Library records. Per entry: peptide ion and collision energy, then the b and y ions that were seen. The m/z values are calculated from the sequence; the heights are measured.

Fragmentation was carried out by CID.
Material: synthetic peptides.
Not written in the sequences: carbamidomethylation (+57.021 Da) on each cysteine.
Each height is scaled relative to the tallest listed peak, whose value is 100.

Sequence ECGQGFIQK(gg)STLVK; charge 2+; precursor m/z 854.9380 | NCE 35
246.181	5	y2
290.081	4	b2
347.102	2	b3
359.265	11	y3
459.274	2	y7 2+
460.313	23	y4
475.161	9	b4
515.816	4	y8 2+
532.182	4	b5
547.345	67	y5
589.351	4	y9 2+
617.861	16	y10 2+
625.285	9	b10 2+
679.250	12	b6
681.891	6	y11 2+
710.401	62	y12 2+
732.351	9	b12 2+
781.885	26	b13 2+
789.483	85	y6
790.417	42	y13 2+
792.334	26	b7
917.541	100	y7
920.393	12	b8
1030.625	87	y8
1162.531	20	b9
1177.694	29	y9
1234.715	80	y10
1249.563	6	b10
1350.611	6	b11
1362.774	6	y11
1419.795	19	y12
1463.695	11	b12
1562.763	14	b13

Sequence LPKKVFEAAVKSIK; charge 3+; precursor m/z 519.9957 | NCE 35
211.144	3	b2
234.171	3	b4 2+
260.197	6	y2
287.700	2	y5 2+
323.218	4	y6 2+
339.239	3	b3
347.229	6	y3
357.239	4	b6 2+
358.737	26	y7 2+
421.760	8	b7 2+
423.258	3	y8 2+
457.279	19	b8 2+
467.334	7	b4
475.324	16	y4
492.797	16	b9 2+
496.792	9	y9 2+
542.332	8	b10 2+
546.327	8	y10 2+
566.402	12	b5
574.392	12	y5
606.379	8	b11 2+
610.374	20	y11 2+
645.429	13	y6
649.895	100	b12 2+
674.422	46	y12 2+
706.437	34	b13 2+
713.471	9	b6
716.466	20	y7
722.948	74	y13 2+
842.513	8	b7
845.509	3	y8
913.551	1	b8
992.578	2	y9
1083.656	2	b10
1091.646	2	y10

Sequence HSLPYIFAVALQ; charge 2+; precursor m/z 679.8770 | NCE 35
260.160	7	y2
331.198	12	y3
338.182	1	b3
430.266	5	y4
465.248	2	b8 2+
501.303	10	y5
514.782	19	b9 2+
550.300	100	b10 2+
598.298	7	b5
606.842	86	b11 2+
648.372	18	y6
711.382	11	b6
761.456	2	y7
858.451	16	b7
929.488	10	b8
1021.572	4	y9
1028.556	37	b9
1099.594	24	b10
1212.678	35	b11

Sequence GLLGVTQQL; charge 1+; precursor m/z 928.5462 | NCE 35
260.160	2	y2
341.218	4	b4
388.219	8	y3
440.287	18	b5
489.267	32	y4
541.334	14	b6
588.335	4	y5
645.357	23	y6
669.393	45	b7
758.441	48	y7
797.452	100	b8

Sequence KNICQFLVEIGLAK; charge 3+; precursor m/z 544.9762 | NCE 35
218.150	4	y2
243.145	5	b2
315.695	1	y6 2+
322.663	1	b5 2+
331.234	6	y3
356.229	10	b3
365.229	23	y7 2+
388.255	34	y4
396.197	25	b6 2+
421.771	12	y8 2+
452.739	100	b7 2+
495.305	6	y9 2+
501.340	27	y5
502.273	63	b8 2+
516.260	7	b4
559.334	1	y10 2+
566.795	25	b9 2+
623.337	26	b10 2+
630.382	60	y6
639.350	6	y11 2+
644.318	7	b5
651.847	8	b11 2+
695.892	2	y12 2+
708.389	10	b12 2+
729.451	97	y7
743.908	4	b13 2+
791.387	19	b6
842.535	17	y8
904.471	16	b7
1003.539	2	b8
1132.582	1	b9

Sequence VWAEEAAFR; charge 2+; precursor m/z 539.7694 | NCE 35
175.119	2	y1
286.155	32	b2
322.187	8	y2
357.192	7	b3
393.224	8	y3
397.196	6	y7 2+
464.262	10	y4
486.235	6	b4
490.235	14	y8 2+
593.304	13	y5
615.277	4	b5
686.314	5	b6
722.347	21	y6
757.352	4	b7
793.384	100	y7
904.420	2	b8
979.463	3	y8